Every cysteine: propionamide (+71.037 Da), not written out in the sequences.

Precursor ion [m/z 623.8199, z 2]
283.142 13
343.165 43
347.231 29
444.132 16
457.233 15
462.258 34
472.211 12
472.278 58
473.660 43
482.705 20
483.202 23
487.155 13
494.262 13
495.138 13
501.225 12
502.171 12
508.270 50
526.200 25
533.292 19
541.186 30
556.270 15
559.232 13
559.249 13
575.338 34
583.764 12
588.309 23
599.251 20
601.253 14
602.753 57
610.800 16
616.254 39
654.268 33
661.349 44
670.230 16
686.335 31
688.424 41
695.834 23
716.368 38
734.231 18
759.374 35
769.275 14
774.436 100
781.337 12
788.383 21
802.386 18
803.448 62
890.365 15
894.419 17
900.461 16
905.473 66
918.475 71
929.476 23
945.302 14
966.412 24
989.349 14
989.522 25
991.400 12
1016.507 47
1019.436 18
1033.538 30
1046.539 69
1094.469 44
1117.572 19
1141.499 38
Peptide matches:
#1 EAGADDILDISK - 99%
Modifications: none; Calculated mass: 1245.6089 Da; Error: +13.1 ppm; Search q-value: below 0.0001; Protein's organism: Homo sapiens
Matched peaks: 347.231 -> y(3), 462.258 -> y(4), 541.186 -> b(6)-18, 575.338 -> y(5), 654.268 -> b(7)-18, 688.424 -> y(6), 803.448 -> y(7), 900.461 -> y(8)-18, 918.475 -> y(8), 989.522 -> y(9), 1046.539 -> y(10), 1117.572 -> y(11)

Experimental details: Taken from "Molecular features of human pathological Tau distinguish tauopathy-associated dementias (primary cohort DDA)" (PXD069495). Sample organism: Homo sapiens. Sample conditions: material: cerebral cortex; clinical group: Alzheimer disease; extract: sarkosyl-insoluble fraction. The digest was prepared with trypsin. These spectra were measured on timsTOF Pro.